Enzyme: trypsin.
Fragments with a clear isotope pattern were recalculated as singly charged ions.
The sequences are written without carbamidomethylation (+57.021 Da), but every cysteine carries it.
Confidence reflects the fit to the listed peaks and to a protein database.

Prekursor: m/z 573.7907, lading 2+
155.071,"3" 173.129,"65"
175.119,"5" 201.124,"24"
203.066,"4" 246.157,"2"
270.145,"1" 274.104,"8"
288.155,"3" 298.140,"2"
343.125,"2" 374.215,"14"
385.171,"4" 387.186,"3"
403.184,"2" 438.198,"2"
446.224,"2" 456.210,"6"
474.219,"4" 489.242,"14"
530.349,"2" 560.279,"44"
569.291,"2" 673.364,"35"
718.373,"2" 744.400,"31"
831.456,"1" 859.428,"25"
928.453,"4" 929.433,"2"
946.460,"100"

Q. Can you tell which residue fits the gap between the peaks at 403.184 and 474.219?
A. The match is alanine (A): gap 71.035, residue mass 71.037.

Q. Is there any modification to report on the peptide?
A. No, nothing to report.

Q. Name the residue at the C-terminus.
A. Arginine (R).

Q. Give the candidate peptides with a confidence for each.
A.
1. SLSDALADQAR	99%

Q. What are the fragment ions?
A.
m/z 173.129: a2
m/z 175.119: y1
m/z 201.124: b2
m/z 203.066: int SD
m/z 246.157: y2
m/z 270.145: b3-H2O
m/z 274.104: int SDA
m/z 288.155: b3
m/z 374.215: y3
m/z 385.171: b4-H2O
m/z 387.186: int LSDA
m/z 403.184: b4
m/z 446.224: a5
m/z 456.210: b5-H2O
m/z 474.219: b5
m/z 489.242: y4
m/z 560.279: y5
m/z 569.291: b6-H2O
m/z 673.364: y6
m/z 744.400: y7
m/z 859.428: y8
m/z 928.453: y9-H2O
m/z 929.433: y9-NH3
m/z 946.460: y9